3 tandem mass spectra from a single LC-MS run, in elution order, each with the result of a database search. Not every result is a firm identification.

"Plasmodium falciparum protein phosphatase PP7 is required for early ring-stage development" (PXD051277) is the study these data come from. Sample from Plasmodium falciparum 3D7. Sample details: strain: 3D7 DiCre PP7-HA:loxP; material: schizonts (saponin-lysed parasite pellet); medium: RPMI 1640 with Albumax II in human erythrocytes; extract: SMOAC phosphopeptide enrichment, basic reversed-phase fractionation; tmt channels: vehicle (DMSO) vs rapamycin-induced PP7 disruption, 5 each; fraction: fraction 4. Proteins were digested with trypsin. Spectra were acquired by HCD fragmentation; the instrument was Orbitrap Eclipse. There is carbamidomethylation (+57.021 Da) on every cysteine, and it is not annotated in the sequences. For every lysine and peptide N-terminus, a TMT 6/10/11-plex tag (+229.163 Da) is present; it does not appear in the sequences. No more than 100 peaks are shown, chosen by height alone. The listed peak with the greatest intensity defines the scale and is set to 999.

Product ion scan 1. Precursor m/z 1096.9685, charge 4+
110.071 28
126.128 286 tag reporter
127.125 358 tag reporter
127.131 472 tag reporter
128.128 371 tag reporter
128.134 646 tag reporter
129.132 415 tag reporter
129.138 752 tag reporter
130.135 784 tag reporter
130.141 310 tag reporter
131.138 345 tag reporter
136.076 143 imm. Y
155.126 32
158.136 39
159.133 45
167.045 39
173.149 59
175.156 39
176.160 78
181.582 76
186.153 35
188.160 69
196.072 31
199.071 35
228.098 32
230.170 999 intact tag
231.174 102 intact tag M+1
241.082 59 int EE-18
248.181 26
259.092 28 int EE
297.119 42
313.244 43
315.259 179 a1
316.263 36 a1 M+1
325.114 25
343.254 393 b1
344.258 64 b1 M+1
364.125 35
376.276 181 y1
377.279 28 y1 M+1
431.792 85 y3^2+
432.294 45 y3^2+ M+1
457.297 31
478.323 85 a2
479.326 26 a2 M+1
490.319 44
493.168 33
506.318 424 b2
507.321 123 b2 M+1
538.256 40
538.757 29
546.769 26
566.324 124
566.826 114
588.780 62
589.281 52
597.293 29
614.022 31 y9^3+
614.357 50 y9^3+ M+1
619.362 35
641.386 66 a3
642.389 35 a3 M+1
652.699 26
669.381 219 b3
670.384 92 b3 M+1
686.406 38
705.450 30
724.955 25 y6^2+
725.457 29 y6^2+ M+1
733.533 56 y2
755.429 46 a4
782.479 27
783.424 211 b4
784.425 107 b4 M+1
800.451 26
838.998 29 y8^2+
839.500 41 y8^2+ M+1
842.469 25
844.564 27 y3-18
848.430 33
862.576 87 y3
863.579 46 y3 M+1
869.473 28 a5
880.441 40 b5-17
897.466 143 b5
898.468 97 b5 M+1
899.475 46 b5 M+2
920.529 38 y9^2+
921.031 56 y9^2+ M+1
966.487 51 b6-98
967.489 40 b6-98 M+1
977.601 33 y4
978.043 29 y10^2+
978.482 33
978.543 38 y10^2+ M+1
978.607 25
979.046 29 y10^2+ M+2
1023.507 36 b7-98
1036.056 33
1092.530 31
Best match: LYYNNS(+79.97)GS(+79.97)EEEES(+79.97)NDDDDYNNNKDEKK
Conf.: 0.90
Close rivals: -
Matched intensity: 85% | Bonds covered: 13 of 26 | Protein's organism: Plasmodium falciparum | Neutral mass: 4383.845 Da

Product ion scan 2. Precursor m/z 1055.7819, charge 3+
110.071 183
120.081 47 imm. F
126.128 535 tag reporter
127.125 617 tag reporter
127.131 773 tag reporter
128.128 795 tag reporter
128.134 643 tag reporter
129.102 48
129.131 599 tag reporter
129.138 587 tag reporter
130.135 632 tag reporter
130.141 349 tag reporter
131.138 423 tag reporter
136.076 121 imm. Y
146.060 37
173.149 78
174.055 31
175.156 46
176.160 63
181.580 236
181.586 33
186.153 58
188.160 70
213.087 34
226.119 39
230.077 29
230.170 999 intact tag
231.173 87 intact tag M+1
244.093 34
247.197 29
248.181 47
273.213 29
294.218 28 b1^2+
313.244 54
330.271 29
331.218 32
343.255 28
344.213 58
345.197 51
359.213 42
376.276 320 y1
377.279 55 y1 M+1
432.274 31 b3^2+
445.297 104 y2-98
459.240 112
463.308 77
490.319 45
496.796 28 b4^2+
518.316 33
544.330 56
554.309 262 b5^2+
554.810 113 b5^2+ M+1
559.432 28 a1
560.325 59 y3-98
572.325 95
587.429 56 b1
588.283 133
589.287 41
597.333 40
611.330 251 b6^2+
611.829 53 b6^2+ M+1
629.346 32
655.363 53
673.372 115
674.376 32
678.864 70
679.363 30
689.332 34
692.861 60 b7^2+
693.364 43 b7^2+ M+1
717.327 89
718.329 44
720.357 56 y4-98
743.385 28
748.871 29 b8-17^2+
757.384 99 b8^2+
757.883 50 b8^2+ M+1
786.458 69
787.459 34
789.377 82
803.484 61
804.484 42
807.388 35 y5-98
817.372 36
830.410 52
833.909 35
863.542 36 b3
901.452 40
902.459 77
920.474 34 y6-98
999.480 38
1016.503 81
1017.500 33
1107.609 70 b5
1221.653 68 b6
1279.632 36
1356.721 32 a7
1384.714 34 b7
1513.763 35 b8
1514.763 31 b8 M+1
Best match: KFEEDNYETS(+79.97)T(+79.97)ANISCDS(+79.97)K
Conf.: 0.25
Close rivals: KFEEDNYET(+79.97)S(+79.97)TANISCDS(+79.97)K - 0.20; KFEEDNYET(+79.97)ST(+79.97)ANISCDS(+79.97)K - 0.15; KFEEDNYETS(+79.97)T(+79.97)ANIS(+79.97)CDSK - 0.10
Neutral mass: 3164.324 Da

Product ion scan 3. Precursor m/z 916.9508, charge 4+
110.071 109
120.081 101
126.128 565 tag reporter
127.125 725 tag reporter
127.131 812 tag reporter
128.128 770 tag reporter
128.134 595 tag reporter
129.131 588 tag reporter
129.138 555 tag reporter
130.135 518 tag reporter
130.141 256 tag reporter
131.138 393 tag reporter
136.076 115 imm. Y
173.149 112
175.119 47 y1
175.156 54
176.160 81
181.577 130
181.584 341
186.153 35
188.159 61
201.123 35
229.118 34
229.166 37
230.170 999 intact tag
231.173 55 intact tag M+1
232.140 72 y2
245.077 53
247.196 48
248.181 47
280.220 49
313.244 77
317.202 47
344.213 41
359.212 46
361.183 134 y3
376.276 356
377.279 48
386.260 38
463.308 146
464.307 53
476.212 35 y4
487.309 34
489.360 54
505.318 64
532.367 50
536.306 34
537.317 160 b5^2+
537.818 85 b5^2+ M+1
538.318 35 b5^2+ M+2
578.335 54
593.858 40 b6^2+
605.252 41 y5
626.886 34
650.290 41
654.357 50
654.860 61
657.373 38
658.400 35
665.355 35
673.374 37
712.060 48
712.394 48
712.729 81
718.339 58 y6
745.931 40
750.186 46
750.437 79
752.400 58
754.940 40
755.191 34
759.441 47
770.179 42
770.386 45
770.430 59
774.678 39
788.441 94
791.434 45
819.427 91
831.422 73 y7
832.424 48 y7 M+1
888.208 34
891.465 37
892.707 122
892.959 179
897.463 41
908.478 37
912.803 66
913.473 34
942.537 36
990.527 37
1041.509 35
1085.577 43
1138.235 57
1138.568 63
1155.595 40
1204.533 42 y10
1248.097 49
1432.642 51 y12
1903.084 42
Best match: KLEEDLESNKY(+79.97)DIDEEDLLEDEGR as its M+1 isotope
Conf.: 0.80
Close rivals: KLEEDLES(+79.97)NKYDIDEEDLLEDEGR as its M+1 isotope - 0.10
Protein's organism: Plasmodium falciparum | Neutral mass: 3663.774 Da (M+1 peak)